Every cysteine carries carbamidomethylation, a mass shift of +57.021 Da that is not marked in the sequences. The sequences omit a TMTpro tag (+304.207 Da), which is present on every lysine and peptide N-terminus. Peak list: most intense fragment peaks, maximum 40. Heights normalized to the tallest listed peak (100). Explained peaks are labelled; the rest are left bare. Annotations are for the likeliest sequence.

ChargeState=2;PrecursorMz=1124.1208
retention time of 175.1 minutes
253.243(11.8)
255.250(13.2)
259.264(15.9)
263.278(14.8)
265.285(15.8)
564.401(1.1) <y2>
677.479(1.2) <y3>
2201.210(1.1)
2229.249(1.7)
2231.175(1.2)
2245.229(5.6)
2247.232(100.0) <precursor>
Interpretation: FMQDASDVMQLLLK
Chance of being right: 0.60
Precursor neutral mass: 2246.227 Da

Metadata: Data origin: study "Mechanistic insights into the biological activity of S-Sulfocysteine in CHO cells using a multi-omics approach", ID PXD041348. The material is from Cricetulus griseus. The sample: run type: fraction series; strain: CHO-K1 GS; material: cells; extract: tryptic peptides, high pH reversed-phase fraction; fraction: fraction 4. Protease: trypsin. Recorded on timsTOF Pro.